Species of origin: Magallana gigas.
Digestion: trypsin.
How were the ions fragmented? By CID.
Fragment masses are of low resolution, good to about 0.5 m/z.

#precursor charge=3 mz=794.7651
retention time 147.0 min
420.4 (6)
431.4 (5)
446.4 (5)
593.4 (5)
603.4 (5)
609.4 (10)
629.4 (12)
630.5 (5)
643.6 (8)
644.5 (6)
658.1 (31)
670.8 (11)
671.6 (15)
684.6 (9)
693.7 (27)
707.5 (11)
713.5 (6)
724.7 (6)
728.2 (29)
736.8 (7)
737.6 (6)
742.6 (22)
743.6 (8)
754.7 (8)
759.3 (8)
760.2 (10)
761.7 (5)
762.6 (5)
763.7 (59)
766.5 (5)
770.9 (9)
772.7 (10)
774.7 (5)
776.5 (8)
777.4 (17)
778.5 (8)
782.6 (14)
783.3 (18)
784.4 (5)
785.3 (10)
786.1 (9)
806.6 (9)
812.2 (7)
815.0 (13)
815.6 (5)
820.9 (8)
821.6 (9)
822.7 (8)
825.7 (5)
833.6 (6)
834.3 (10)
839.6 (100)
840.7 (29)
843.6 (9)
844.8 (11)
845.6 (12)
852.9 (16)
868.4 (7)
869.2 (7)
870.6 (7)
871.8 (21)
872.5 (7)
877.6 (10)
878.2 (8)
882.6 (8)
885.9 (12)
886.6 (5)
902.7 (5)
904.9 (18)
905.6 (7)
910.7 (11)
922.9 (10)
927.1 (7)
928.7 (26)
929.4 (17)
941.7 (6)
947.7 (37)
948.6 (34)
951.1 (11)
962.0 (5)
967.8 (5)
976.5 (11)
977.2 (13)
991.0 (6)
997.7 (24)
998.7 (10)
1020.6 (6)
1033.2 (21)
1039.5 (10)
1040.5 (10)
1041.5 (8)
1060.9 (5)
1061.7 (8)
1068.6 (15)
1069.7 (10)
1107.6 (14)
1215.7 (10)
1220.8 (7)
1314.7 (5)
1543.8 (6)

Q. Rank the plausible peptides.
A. AELDSLLTDEQVASAPVLVLGNK
Chance of being right: 0.99
Close rivals: -

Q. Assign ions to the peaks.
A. [(420.4, "y8^2"), (431.4, "y4"), (629.4, "b6"), (630.5, "b6 iso1"), (643.6, "y6"), (658.1, "b12^2"), (684.6, "b13-H2O^2"), (693.7, "b13^2"), (728.2, "b14-H2O^2"), (736.8, "b14^2"), (742.6, "y7"), (743.6, "y7 iso1"), (763.7, "b15-H2O^2"), (772.7, "b15^2"), (820.9, "b16^2 or y16^2"), (839.6, "y8"), (840.7, "y8 iso1"), (843.6, "b8"), (870.6, "b17^2"), (877.6, "y17^2"), (910.7, "y9"), (927.1, "b18^2"), (997.7, "y10"), (998.7, "y10 iso1"), (1033.2, "b20^2"), (1061.7, "b21^2"), (1068.6, "y11"), (1069.7, "y11 iso1"), (1215.7, "b11"), (1314.7, "b12"), (1543.8, "b15")]

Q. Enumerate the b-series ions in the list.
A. b6, b8, b11, b12, b13, b14, b15, b17, b18, b20 and b21.